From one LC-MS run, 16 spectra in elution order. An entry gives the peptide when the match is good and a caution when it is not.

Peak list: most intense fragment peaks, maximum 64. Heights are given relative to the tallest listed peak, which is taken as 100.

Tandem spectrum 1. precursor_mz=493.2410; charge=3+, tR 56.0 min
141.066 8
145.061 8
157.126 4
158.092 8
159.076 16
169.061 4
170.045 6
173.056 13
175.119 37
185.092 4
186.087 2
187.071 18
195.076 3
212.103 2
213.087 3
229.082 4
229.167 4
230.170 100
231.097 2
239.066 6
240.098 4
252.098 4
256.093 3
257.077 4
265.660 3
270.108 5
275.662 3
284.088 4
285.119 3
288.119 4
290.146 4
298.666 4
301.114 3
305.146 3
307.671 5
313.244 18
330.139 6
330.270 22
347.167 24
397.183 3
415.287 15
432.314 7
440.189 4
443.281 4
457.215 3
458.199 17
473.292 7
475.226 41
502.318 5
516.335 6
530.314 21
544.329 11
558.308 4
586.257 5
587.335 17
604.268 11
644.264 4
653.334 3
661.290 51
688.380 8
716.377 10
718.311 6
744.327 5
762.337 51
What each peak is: y1 175.119 | y2 290.146 | y3 347.167 | y4 475.226 | y5 604.268 | y6 661.290 | y7 762.337 | y10++ 653.334 | b2 173.056 | b3 530.314 | b3++ 265.660 | b4 587.335 | b5 716.377 | y1-NH3 158.092 | y3-NH3 330.139 | y4-H2O 457.215 | y4-NH3 458.199 | y5-H2O 586.257 | y6-NH3 644.264 | y7-H2O 744.327 | a2 145.061 | a3 502.318 | a5 688.380 | int TG-H2O 141.066 | int TG 159.076 | int GE-H2O 169.061 | int QG 186.087 | int GE 187.071 | int ET-H2O 213.087 | int ET 231.097 | int GET-H2O 270.108 | int GET 288.119 | int QGD 301.114 | int K(tmt)G 415.287 | int DK(tmt) 473.292 | int K(tmt)GE 544.329 | whole tag 230.170
Call: GDK(tmt)GETGEQGDR
Confidence: very strong, 99%
Elemental formula: C55[13C]4H97N18[15N]O25
Precursor mass error: +0.3 ppm
Bond coverage: 10 of 11
Taxon: Homo sapiens
Neutral mass: 1476.701 Da

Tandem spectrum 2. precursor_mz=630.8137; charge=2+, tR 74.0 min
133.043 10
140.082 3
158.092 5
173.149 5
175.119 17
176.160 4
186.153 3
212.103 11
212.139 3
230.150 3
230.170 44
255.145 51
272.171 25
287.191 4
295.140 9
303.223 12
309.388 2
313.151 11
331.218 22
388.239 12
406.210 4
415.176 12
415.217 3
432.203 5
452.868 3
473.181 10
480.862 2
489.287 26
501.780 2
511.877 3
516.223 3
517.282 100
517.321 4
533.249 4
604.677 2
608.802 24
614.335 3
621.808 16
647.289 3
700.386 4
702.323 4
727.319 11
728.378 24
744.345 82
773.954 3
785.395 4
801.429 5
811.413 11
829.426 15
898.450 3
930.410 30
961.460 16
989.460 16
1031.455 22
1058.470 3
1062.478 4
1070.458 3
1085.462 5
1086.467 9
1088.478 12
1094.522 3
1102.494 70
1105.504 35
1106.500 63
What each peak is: y1 175.119 | y2 272.171 | y3 432.203 | y4 533.249 | y5 647.289 | y6 744.345 | y8 930.410 | b1 331.218 | b2 388.239 | b3 517.282 | b4 614.335 | b5 728.378 | b6 829.426 | b7 989.460 | y1-NH3 158.092 | y2-NH3 255.145 | y3-NH3 415.176 | y4-NH3 516.223 | y6-NH3 727.319 | b6-H2O 811.413 | a1 303.223 | a3 489.287 | a5 700.386 | a6 801.429 | a7 961.460 | p-H2O++ 621.808 | int PN 212.103 | int PNT-H2O 295.140 | int PNT 313.151 | int PNTC(cam) 473.181 | immonium C(cam) 133.043 | whole tag 230.170
Call: (tmt)-TGEPNTC(cam)PR
Confidence: very strong, 99%
Elemental formula: C48[13C]4H86N15[15N]O18S
Precursor mass error: -0.2 ppm
Bond coverage: 8 of 8
Taxon: Homo sapiens
Neutral mass: 1259.613 Da

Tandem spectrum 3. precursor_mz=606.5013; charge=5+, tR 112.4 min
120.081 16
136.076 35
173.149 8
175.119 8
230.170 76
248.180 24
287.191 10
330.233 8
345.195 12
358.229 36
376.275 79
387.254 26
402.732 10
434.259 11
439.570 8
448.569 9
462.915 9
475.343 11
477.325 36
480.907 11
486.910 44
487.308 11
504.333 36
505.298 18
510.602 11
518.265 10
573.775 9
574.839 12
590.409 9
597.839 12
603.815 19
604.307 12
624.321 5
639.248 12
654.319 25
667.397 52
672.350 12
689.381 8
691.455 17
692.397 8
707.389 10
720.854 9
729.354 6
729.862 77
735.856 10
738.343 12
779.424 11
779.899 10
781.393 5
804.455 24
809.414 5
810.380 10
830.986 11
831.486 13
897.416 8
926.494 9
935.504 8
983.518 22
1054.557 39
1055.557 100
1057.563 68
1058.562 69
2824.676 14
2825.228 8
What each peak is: y1 376.275 | y2 504.333 | y3 667.397 | y4 804.455 | y4++ 402.732 | y6++ 518.265 | y9++ 654.319 | y10++ 735.856 | b1 358.229 | b2 505.298 | b4 707.389 | b6 935.504 | b8++ 603.815 | b9++ 672.350 | b9+++ 448.569 | b10++ 729.862 | b10+++ 486.910 | y2-NH3 487.308 | b4-H2O 689.381 | b10-H2O++ 720.854 | a1 330.233 | immonium F 120.081 | immonium Y 136.076 | whole tag 230.170
Call: (tmt)-QFTTLDRDHDVYTGNC(cam)AHYQK(tmt) as its M+1 isotope
Confidence: very strong, 99%
Elemental formula: C126[13C]8H201N35[15N]2O41S
Bond coverage: 14 of 20
Taxon: Homo sapiens
Neutral mass: 3027.470 Da (M+1 peak)

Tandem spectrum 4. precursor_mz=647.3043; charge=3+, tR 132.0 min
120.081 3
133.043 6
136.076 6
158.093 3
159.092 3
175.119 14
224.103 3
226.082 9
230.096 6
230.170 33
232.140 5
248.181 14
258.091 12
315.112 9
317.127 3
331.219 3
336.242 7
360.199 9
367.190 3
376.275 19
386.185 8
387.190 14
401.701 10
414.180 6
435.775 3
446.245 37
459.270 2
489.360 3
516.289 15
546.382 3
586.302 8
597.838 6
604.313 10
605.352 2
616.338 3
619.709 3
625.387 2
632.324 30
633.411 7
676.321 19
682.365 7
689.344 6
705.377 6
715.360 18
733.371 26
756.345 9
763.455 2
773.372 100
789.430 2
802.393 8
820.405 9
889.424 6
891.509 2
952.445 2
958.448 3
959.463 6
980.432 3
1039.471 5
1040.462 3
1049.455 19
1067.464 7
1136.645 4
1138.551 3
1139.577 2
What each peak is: y1 175.119 | y3 360.199 | y4 459.270 | y5 516.289 | y6 676.321 | y7 773.372 | y7++ 387.190 | b1 331.219 | b2 446.245 | b3 632.324 | b4 733.371 | b5 820.405 | b6 980.432 | b7 1067.464 | y1-NH3 158.093 | y7-NH3 756.345 | b4-H2O 715.360 | b5-H2O 802.393 | b7-H2O 1049.455 | a4 705.377 | a6 952.445 | a7 1039.471 | int PC(cam)-CO 230.096 | int PC(cam) 258.091 | int PC(cam)G 315.112 | int C(cam)GV 317.127 | int VPC(cam)G 414.180 | immonium C(cam) 133.043 | immonium W 159.092 | whole tag 230.170
Call: (tmt)-TDWTSC(cam)SVPC(cam)GVGQR as its M+1 isotope
Confidence: very strong, 99%
Elemental formula: C77[13C]4H128N23[15N]O27S2
Bond coverage: 13 of 14
Taxon: Homo sapiens
Neutral mass: 1938.891 Da (M+1 peak)

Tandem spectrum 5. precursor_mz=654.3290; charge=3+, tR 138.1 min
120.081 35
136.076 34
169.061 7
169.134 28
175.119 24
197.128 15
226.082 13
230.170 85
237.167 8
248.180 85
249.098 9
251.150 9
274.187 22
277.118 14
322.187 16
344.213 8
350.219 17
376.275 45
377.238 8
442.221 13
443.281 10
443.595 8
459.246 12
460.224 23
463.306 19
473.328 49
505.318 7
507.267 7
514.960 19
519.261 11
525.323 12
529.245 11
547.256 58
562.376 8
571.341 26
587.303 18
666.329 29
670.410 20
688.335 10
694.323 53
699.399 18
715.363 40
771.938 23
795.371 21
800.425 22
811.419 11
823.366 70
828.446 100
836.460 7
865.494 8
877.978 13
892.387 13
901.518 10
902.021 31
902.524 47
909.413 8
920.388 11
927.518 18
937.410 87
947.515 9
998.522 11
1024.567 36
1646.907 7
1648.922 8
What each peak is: y1 175.119 | y2 322.187 | y3 459.246 | y4 587.303 | y5 715.363 | y6 828.446 | y7 927.518 | y8 1024.567 | b2 460.224 | b3 547.256 | b4 694.323 | b5 823.366 | b6 937.410 | y6-NH3 811.419 | b3-H2O 529.245 | b6-NH3 920.388 | a3 519.261 | a4 666.329 | a5 795.371 | a6 909.413 | int PV-CO 169.134 | int PV 197.128 | int FE 277.118 | int LQQH 507.267 | immonium F 120.081 | whole tag 230.170
Call: (tmt)-S(fo)DSFENPVLQQHFR
Confidence: strong, 85%
Elemental formula: C84[13C]4H130N23[15N]O27
Precursor mass error: +0.5 ppm
Bond coverage: 12 of 13
Taxon: Homo sapiens
Neutral mass: 1959.965 Da

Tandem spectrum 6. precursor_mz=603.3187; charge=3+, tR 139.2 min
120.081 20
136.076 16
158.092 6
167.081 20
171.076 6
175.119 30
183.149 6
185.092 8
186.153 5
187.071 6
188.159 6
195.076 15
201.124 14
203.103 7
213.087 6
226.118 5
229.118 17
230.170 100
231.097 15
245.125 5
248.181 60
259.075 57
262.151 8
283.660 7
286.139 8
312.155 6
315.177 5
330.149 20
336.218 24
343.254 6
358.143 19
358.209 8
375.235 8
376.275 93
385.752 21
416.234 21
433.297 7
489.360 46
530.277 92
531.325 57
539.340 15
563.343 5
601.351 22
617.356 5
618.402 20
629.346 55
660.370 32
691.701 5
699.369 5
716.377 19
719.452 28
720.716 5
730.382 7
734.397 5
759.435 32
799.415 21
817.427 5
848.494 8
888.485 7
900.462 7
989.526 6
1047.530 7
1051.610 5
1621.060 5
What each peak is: y1 175.119 | y2 262.151 | y3 375.235 | y5 531.325 | y6 660.370 | y7 759.435 | y8 888.485 | y9 989.526 | b2 416.234 | b3 530.277 | b4 629.346 | b5 716.377 | b6 817.427 | y1-NH3 158.092 | y2-NH3 245.125 | y3-NH3 358.209 | b6-H2O 799.415 | b7-H2O 900.462 | a4 601.351 | int VEG 286.139 | whole tag 230.170
Call: (tmt)-GENVSTTEVEGVLSR as its M+2 isotope
Confidence: very strong, 99%
Elemental formula: C72[13C]4H129N20[15N]O29
Bond coverage: 12 of 14
Taxon: Homo sapiens
Neutral mass: 1806.934 Da (M+2 peak)

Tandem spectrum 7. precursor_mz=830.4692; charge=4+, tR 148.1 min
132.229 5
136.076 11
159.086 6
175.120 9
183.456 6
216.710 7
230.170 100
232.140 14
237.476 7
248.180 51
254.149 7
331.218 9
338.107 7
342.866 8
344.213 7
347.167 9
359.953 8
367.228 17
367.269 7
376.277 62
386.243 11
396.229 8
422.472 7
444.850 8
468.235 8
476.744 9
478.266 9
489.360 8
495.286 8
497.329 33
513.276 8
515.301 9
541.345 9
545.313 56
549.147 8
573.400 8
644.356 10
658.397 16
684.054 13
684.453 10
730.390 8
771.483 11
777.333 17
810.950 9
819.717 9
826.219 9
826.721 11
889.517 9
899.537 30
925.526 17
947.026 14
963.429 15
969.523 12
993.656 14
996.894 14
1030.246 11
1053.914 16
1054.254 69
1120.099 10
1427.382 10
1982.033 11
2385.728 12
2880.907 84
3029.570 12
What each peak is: y1 376.277 | y2++ 367.269 | y4 993.656 | y4++ 497.329 | y13++ 947.026 | b1 331.218 | b3 545.313 | b4 658.397 | b5 771.483 | b7 899.537 | b17++ 969.523 | immonium Y 136.076 | whole tag 230.170
Call: (tmt)-TVDLLAGLGAERPETANTAQSPYK(tmt)K(tmt) as its M+1 isotope
Confidence: moderate, 70%
Also possible: (tmt)-TVDLLAGLGAERPETANTAQ(deam)SPYK(tmt)K(tmt), very weak, 10%
The extra dalton could be deamidation or an isotope peak.
Neutral mass: 3317.848 Da (M+1 peak)

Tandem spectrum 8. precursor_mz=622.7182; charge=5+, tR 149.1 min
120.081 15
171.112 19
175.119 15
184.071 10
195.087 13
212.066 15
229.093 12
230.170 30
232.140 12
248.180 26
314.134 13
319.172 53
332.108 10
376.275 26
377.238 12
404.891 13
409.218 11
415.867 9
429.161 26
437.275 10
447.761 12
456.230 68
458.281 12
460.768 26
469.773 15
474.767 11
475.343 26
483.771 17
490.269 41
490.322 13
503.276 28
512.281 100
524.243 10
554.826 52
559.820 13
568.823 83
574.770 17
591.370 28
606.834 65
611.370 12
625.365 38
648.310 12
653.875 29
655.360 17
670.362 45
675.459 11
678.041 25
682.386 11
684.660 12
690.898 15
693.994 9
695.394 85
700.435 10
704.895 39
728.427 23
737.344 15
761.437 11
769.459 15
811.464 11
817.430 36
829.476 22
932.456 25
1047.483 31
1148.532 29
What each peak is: y1 175.119 | y2 232.140 | y3 319.172 | y4 456.230 | y6 670.362 | y7 817.430 | y7++ 409.218 | y8 932.456 | y9 1047.483 | y9++ 524.243 | y10 1148.532 | y10++ 574.770 | y11+++ 415.867 | b1 377.238 | b2 490.322 | b3 591.370 | b4 728.427 | b5 829.476 | b6++ 483.771 | b7++ 512.281 | b8++ 568.823 | b9++ 625.365 | b10++ 653.875 | b5-H2O 811.464 | b6-H2O++ 474.767 | b7-H2O++ 503.276 | b8-H2O++ 559.820 | b11-H2O++ 695.394 | a4 700.435 | int GL 171.112 | int HG 195.087 | int NN 229.093 | int DPT 314.134 | int TDD 332.108 | int DPTD 429.161 | immonium F 120.081 | whole tag 230.170
Call: (tmt)-FLTHTHGLLGTLNNDPTDDFTLHSGR as its M+1 isotope
Confidence: weak, 60%
Also possible: (tmt)-FLTHTHGLLGTLNN(deam)DPTDDFTLHSGR, very weak, 20%; (tmt)-FLTHTHGLLGTLN(deam)NDPTDDFTLHSGR, very weak, 20%
The extra dalton could be deamidation or an isotope peak.
Taxon: Homo sapiens
Neutral mass: 3108.555 Da (M+1 peak)

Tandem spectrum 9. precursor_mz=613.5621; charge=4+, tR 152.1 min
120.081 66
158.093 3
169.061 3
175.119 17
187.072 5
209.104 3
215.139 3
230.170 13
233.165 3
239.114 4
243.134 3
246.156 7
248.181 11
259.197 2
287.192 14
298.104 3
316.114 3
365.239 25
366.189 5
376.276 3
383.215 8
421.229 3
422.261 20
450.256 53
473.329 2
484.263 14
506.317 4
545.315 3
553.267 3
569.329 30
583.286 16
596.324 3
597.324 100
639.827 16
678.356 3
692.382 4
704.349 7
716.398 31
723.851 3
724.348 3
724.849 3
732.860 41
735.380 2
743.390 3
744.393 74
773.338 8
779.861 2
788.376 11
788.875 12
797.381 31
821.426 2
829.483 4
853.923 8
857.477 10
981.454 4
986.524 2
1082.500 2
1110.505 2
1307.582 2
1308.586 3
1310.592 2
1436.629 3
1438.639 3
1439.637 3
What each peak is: y1 175.119 | y2 246.156 | b1 287.192 | b2 450.256 | b3 597.324 | b4 744.393 | b5 857.477 | b6 986.524 | y1-NH3 158.093 | a1 259.197 | a2 422.261 | a3 569.329 | a4 716.398 | a5 829.483 | int EG-H2O 169.061 | int EG 187.072 | int HA 209.104 | int IE-CO 215.139 | int TH 239.114 | int IE 243.134 | int EGE-H2O 298.104 | int EGE 316.114 | immonium F 120.081 | whole tag 230.170
Call: (tmt)-GYFFIEGELYC(cam)ETHARAR as its M+3 isotope
Confidence: strong, 85%
Elemental formula: C108[13C]4H163N28[15N]O31S
Bond coverage: 8 of 17
Taxon: Homo sapiens
Neutral mass: 2450.219 Da (M+3 peak)

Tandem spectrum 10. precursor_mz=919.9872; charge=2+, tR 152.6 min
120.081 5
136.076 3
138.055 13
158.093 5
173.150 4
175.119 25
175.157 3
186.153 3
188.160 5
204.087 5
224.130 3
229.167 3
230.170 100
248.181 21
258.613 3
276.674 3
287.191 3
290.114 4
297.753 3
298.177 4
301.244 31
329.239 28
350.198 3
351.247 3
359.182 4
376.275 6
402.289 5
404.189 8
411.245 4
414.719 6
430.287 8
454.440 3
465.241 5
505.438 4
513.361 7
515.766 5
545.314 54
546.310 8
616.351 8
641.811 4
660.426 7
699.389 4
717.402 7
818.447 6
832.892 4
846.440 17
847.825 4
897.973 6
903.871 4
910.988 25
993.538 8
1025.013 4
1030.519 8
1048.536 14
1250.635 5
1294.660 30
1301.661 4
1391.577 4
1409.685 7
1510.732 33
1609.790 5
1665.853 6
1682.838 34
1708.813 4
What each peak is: y1 175.119 | y8 993.538 | y11 1294.660 | y12 1409.685 | y13 1510.732 | b1 329.239 | b2 430.287 | b3 545.314 | b4 616.351 | b5 717.402 | b6 846.440 | b8 1048.536 | y1-NH3 158.093 | y2-H2O 359.182 | b5-H2O 699.389 | b8-H2O 1030.519 | a1 301.244 | a2 402.289 | a6 818.447 | p-H2O++ 910.988 | int SW(ox) 290.114 | whole tag 230.170
Call: (tmt)-VTDATETTITISW(ox)R
Confidence: moderate, 70%
Neutral mass: 1837.960 Da

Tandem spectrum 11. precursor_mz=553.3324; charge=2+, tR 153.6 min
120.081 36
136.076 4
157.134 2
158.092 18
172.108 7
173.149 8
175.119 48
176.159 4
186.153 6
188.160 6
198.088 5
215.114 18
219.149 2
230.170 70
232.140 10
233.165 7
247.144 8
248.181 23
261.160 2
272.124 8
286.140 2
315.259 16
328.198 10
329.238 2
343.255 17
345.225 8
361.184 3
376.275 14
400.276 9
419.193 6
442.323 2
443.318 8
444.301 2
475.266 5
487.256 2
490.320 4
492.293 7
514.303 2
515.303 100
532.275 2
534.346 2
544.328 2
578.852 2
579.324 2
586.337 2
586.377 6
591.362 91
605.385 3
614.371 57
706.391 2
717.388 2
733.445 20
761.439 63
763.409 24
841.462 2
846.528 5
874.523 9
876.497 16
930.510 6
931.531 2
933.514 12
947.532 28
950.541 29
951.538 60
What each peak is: y1 175.119 | y2 232.140 | y3 345.225 | y4 492.293 | y5 591.362 | y6 706.391 | y7 763.409 | b1 343.255 | b2 400.276 | b3 515.303 | b4 614.371 | b5 761.439 | b6 874.523 | y1-NH3 158.092 | y2-NH3 215.114 | y3-NH3 328.198 | y4-NH3 475.266 | a1 315.259 | a4 586.377 | a5 733.445 | a6 846.528 | p-H2O++ 544.328 | int VF-CO 219.149 | int FI-CO 233.165 | int VF 247.144 | int FI 261.160 | int GDV 272.124 | int GDVF 419.193 | immonium F 120.081 | whole tag 230.170
Call: (tmt)-LGDVFIGR
Confidence: very strong, 99%
Elemental formula: C48[13C]4H85N12[15N]O13
Precursor mass error: +0.7 ppm
Bond coverage: 7 of 7
Taxon: Homo sapiens
Neutral mass: 1104.650 Da

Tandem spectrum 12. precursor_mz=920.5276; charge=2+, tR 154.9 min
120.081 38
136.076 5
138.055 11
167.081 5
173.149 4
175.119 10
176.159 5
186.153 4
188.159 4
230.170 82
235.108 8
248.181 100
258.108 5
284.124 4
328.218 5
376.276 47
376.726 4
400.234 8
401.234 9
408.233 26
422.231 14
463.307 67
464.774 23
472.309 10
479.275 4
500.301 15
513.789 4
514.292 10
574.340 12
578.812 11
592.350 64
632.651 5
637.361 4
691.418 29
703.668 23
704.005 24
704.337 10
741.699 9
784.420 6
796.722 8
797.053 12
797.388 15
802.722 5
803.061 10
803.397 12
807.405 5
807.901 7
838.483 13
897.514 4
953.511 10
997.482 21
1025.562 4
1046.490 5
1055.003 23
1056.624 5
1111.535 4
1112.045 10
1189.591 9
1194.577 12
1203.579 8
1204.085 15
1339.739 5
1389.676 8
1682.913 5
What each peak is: y1 175.119 | y11 1339.739 | b2 401.234 | b3 500.301 | b4 637.361 | b5 784.420 | b6 897.514 | b7 1025.562 | a3 472.309 | immonium F 120.081 | whole tag 230.170
Call: (tmt)-NGVHFLQLELINGR as its M+1 isotope
Confidence: moderate, 80%
Neutral mass: 1839.041 Da (M+1 peak)

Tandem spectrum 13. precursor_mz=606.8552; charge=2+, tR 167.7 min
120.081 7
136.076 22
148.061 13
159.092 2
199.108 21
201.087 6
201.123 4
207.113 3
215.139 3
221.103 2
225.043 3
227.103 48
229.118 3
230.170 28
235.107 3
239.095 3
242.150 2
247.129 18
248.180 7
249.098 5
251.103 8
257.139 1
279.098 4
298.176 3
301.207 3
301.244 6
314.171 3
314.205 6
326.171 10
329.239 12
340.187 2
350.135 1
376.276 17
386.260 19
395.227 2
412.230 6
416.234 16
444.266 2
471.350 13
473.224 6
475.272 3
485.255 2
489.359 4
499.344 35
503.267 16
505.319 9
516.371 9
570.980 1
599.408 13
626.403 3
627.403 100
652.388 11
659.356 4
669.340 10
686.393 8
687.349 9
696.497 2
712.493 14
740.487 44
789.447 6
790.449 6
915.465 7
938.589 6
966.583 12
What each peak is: y1 148.061 | y2 247.129 | y4 473.224 | b1 329.239 | b2 386.260 | b3 499.344 | b4 627.403 | b5 740.487 | b7 966.583 | y2-H2O 229.118 | a1 301.244 | a3 471.350 | a4 599.408 | a5 712.493 | a7 938.589 | int PE-CO 199.108 | int PE 227.103 | int IQ 242.150 | int PEV 326.171 | int LPE 340.187 | whole tag 230.170
Call: (tmt)-VGIQLPEVE
Confidence: very strong, 99%
Elemental formula: C52[13C]4H94N11[15N]O17
Precursor mass error: -0.5 ppm
Bond coverage: 7 of 8
Taxon: Homo sapiens
Neutral mass: 1211.696 Da

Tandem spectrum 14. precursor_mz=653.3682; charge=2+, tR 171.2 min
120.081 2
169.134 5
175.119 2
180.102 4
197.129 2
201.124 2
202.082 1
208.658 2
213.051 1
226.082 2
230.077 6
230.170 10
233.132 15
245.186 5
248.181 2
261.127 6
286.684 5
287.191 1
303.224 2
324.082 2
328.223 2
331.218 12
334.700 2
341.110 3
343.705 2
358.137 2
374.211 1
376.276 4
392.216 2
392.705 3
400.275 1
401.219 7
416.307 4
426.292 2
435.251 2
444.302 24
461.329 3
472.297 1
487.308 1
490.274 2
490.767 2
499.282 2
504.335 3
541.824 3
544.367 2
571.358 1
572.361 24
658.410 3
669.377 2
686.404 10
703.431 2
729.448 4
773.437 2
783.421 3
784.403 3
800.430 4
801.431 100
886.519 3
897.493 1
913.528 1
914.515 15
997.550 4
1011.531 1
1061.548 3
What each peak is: y2 245.186 | b1 331.218 | b2 444.302 | b3 572.361 | b4 686.404 | b5 801.431 | b6 914.515 | b7 1061.548 | y3-CH4SO 328.223 | y3-H2O 374.211 | b2-H2O 426.292 | b4-NH3 669.377 | b5-H2O 783.421 | b5-NH3 784.403 | b6-NH3 897.493 | b7-CH4SO 997.550 | a1 303.224 | a2 416.307 | a3 544.367 | a4 658.410 | a5 773.437 | a6 886.519 | int ND-CO 202.082 | int ND 230.077 | int IM(ox)-CO 233.132 | int IM(ox) 261.127 | int QND 358.137 | whole tag 230.170
Call: (tmt)-TIQNDIM(ox)LL
Confidence: very strong, 99%
Elemental formula: C54[13C]4H101N12[15N]O18S
Precursor mass error: +0.4 ppm
Bond coverage: 7 of 8
Taxon: Homo sapiens
Neutral mass: 1304.722 Da

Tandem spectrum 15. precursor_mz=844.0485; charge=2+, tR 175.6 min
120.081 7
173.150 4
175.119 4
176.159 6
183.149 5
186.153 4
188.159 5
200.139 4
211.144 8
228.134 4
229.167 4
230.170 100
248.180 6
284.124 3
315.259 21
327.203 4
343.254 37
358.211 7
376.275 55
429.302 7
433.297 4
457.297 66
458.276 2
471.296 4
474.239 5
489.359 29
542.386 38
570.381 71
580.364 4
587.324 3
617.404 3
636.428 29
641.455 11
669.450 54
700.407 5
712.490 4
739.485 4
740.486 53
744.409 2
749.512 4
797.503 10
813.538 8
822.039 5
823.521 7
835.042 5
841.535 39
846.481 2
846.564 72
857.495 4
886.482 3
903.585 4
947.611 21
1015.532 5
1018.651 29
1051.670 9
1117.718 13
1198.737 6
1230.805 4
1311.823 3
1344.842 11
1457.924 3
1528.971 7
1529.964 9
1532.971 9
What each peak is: y1 376.275 | y2 489.359 | y3 636.428 | y4 749.512 | y5 846.564 | y6 947.611 | y7 1018.651 | y8 1117.718 | y9 1230.805 | y10 1344.842 | b1 343.254 | b2 457.297 | b3 570.381 | b4 669.450 | b5 740.486 | b6 841.535 | b8 1051.670 | b9 1198.737 | b10 1311.823 | b6-H2O 823.521 | a1 315.259 | a2 429.302 | a3 542.386 | a4 641.455 | a5 712.490 | a6 813.538 | p-H2O++ 835.042 | int PL-CO 183.149 | int NL-CO 200.139 | int PL 211.144 | int NL 228.134 | int NLV 327.203 | int PLF 358.211 | int PLFL 471.296 | immonium F 120.081 | whole tag 230.170
Call: (tmt)-LNLVATPLFLK(tmt)
Confidence: very strong, 99%
Elemental formula: C76[13C]8H141N15[15N]2O18
Precursor mass error: -1.5 ppm
Bond coverage: 10 of 10
Taxon: Homo sapiens
Neutral mass: 1686.082 Da

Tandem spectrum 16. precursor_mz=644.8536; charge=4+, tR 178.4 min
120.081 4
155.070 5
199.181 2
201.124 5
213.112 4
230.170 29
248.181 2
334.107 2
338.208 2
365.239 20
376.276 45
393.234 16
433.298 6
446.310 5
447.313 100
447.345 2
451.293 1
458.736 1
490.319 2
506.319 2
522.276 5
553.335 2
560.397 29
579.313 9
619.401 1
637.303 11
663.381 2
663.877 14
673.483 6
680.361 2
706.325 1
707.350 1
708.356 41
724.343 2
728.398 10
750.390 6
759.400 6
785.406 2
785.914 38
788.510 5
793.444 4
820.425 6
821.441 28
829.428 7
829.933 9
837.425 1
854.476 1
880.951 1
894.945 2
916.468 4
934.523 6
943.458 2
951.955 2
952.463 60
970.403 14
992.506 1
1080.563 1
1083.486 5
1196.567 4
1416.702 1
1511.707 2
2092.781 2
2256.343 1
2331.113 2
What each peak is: y1 376.276 | y2 447.313 | y3 560.397 | y4 673.483 | y5 788.510 | y10++ 707.350 | b8++ 663.877 | b9++ 728.398 | b10++ 785.914 | b11++ 829.428 | b12++ 894.945 | b13++ 952.463 | b11-H2O++ 820.425 | b13-H2O++ 943.458 | int DSM 334.107 | whole tag 230.170 | b11++ M+1 829.933
Call: TK(tmt)YWELIYEDSMDLIAK(tmt)
Confidence: strong, 90%
Elemental formula: C114[13C]8H188N22[15N]2O34S
Precursor mass error: +7.9 ppm
Bond coverage: 10 of 16
Taxon: Homo sapiens
Neutral mass: 2575.385 Da

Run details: Source organism: Homo sapiens. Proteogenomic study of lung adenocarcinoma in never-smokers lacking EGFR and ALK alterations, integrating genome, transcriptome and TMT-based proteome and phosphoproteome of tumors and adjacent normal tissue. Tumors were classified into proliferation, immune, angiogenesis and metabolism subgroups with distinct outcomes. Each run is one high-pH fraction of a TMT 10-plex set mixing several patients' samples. Recorded for this sample: material: lung tissue; clinical group: never-smoker lung adenocarcinoma without EGFR or ALK alteration; extract: tryptic peptides, high-pH reversed-phase fraction, global proteome; fraction: 14. Digestion enzyme: trypsin. The measurements used Q Exactive as the mass spectrometer and HCD for fragmentation.